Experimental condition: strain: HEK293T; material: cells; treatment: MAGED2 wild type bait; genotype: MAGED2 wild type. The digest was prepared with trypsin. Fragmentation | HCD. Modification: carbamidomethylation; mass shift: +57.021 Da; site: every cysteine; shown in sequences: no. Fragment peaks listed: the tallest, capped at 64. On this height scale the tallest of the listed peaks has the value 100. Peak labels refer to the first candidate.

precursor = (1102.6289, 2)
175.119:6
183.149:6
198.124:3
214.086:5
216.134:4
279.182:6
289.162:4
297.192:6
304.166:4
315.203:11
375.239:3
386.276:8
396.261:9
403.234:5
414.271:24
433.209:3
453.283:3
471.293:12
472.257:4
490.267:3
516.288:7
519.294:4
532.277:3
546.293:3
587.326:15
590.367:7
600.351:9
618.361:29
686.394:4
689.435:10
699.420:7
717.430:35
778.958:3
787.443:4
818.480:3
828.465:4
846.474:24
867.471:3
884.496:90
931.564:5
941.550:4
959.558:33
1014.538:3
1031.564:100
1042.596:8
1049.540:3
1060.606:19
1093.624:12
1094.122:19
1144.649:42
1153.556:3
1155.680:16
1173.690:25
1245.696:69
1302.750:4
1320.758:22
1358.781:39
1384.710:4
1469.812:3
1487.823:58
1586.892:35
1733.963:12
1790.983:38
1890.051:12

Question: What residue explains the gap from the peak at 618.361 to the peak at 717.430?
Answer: Gap of 99.069 observed, consistent with residue mass 99.068 for valine (V).

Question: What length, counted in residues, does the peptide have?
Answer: 20 residues in total.

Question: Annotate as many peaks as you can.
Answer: {"y1": 175.119, "b2-H2O": 198.124, "b2": 216.134, "y2": 289.162, "b3-H2O": 297.192, "int(VGF)": 304.166, "b3": 315.203, "a4": 386.276, "b4-H2O": 396.261, "int(VVGF)": 403.234, "b4": 414.271, "int(GFVE)": 433.209, "b5-H2O": 453.283, "b5": 471.293, "y4": 516.288, "y5": 587.326, "a6": 590.367, "b6-H2O": 600.351, "b6": 618.361, "y6": 686.394, "a7": 689.435, "b7-H2O": 699.420, "b7": 717.430, "y7": 787.443, "a8": 818.480, "b8-H2O": 828.465, "b8": 846.474, "y8": 884.496, "a9": 931.564, "b9-H2O": 941.550, "b9": 959.558, "y9-NH3": 1014.538, "y9": 1031.564, "b10-H2O": 1042.596, "b10": 1060.606, "p-H2O++": 1093.624, "p-NH3++": 1094.122, "y10": 1144.649, "b11-H2O": 1155.680, "b11": 1173.690, "y11": 1245.696, "b12-H2O": 1302.750, "b12": 1320.758, "y12": 1358.781, "y13-H2O": 1469.812, "y13": 1487.823, "y14": 1586.892, "y15": 1733.963, "y16": 1790.983, "y17": 1890.051}

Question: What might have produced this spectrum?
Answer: KSVVGFVELTIFPTVANLNR
Probability: 0.99

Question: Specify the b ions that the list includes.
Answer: b2, b3, b4, b5, b6, b7, b8, b9, b10, b11 and b12.

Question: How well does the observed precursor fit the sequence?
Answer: Error in ppm: +3.1 (calculated m/z 1102.6255).